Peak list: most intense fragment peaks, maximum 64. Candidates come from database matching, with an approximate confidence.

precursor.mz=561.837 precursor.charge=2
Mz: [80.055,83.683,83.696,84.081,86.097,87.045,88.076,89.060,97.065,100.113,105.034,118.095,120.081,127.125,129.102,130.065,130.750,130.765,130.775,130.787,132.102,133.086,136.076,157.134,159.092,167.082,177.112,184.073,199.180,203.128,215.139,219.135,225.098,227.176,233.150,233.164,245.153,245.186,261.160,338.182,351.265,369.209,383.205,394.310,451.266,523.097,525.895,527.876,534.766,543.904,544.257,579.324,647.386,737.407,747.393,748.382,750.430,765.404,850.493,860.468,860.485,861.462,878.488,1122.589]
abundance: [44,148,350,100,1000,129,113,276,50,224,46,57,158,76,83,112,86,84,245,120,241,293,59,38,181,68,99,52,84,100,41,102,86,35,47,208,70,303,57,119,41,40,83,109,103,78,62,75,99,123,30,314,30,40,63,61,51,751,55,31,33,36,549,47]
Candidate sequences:
1. SHLLQWLLL (very high)
Monoisotopic mass: 1121.6597 Da; Share of listed intensity explained: 47%; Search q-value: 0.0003; Observed mass: 1121.659 Da
Annotated peaks: 86.097 imm L/I, 132.102 y1, 159.092 imm W, 225.098 b2, 227.176 y2-H2O, 245.186 y2, 338.182 b3, 383.205 b6(2+), 451.266 b4, 579.324 b5, 737.407 a6, 747.393 b6-H2O, 748.382 b6-NH3, 765.404 b6, 850.493 a7, 860.485 b7-H2O, 861.462 b7-NH3, 878.488 b7

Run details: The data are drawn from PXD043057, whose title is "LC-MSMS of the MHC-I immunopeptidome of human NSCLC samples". Species of origin: Homo sapiens. Take into account that no protease digestion was applied to these peptides. Mass spectrometer: orbitrap.